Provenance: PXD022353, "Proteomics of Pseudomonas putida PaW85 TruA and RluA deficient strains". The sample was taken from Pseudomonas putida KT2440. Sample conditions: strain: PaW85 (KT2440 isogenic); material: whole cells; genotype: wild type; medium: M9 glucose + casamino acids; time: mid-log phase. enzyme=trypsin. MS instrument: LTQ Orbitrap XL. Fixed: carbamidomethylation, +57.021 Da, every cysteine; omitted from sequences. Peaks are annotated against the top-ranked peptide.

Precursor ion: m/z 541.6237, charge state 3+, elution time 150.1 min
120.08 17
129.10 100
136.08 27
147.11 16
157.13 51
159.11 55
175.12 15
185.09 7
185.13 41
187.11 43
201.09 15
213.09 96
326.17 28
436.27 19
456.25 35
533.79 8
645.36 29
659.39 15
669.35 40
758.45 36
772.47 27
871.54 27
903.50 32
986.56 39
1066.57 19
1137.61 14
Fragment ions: 136.08 -> Imm-Y; 159.11 -> a2; 175.12 -> y1; 187.11 -> b2; 533.79 -> y8 2+; 659.39 -> y5; 669.35 -> y11 2+; 772.47 -> y6; 903.50 -> y7; 1066.57 -> y8; 1137.61 -> y9
Possible sequences:
* VSVAEAYMLENKIR, firm, 99%
Elemental formula: C71H119N19O22S
Precursor mass error: -0.3 ppm
Cleavages seen: 8 of 13
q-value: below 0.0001
Protein match: Arabinose 5-phosphate isomerase (PP_1806, Q88LX1)
Residues: 280-293
Neutral mass: 1621.849 Da
Residues the ladder does not order: V1-S2, A4-E5, E10-I13